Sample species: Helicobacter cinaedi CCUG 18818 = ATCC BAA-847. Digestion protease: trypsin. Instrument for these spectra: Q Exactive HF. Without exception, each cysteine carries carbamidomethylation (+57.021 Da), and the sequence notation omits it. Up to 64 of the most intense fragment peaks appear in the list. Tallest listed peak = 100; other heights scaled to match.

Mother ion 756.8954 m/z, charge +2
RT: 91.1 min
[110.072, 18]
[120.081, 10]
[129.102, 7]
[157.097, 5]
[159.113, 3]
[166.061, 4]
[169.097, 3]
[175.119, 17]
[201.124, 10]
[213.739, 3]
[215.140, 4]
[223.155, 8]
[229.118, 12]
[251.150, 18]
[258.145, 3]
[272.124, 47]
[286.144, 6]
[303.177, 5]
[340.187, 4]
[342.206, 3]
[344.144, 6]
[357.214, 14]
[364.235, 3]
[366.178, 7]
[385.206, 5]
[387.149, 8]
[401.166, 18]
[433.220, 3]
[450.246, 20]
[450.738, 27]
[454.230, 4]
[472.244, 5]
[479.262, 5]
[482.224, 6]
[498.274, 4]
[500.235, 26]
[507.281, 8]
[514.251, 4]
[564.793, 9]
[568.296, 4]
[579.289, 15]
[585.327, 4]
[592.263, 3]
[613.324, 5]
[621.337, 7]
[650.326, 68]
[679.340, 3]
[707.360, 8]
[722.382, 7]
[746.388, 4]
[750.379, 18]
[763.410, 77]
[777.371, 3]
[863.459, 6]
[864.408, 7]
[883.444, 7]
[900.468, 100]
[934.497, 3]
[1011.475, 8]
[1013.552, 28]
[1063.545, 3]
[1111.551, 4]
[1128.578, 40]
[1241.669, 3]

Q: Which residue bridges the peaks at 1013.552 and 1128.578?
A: Delta = 115.026; match: aspartate (D) (residue mass 115.027).

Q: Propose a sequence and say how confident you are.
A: VGDIDIHLAEFQR
Posterior probability: 0.99

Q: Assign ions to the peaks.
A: 110.072 = H immonium, 120.081 = F immonium, 129.102 = a_2, 157.097 = b_2, 175.119 = y_1, 201.124 = DI-CO internal, 223.155 = IH-CO internal, 229.118 = DI internal, 251.150 = IH internal, 272.124 = b_3, 303.177 = y_2, 344.144 = DID internal, 357.214 = a_4, 364.235 = IHL internal, 366.178 = DIH internal, 385.206 = b_4, 401.166 = GDID internal, 433.220 = y_3-NH3, 450.246 = y_3, 450.738 = y_7²⁺, 472.244 = a_5, 479.262 = IDIH internal, 482.224 = b_5-H2O, 498.274 = y_8-H2O²⁺, 500.235 = b_5, 507.281 = y_8²⁺, 564.793 = y_9²⁺, 579.289 = y_4, 585.327 = a_6, 613.324 = b_6, 621.337 = y_10²⁺, 650.326 = y_5, 707.360 = y_12²⁺, 722.382 = a_7, 746.388 = y_6-NH3, 750.379 = b_7, 763.410 = y_6, 863.459 = b_8, 883.444 = y_7-NH3, 900.468 = y_7, 934.497 = b_9, 1013.552 = y_8, 1063.545 = b_10, 1111.551 = y_9-NH3, 1128.578 = y_9, 1241.669 = y_10

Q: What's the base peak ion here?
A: Peak m/z 900.468 -> y_7: the last 7 residues (HLAEFQR), charge 1+.

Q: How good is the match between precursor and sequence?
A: Expected m/z 756.8939; deviation +2.0 ppm.

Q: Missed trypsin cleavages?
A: It has none.

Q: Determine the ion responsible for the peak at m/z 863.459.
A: The signal at m/z 863.459 corresponds to b_8, namely the first 8 residues (VGDIDIHL), charge 1+.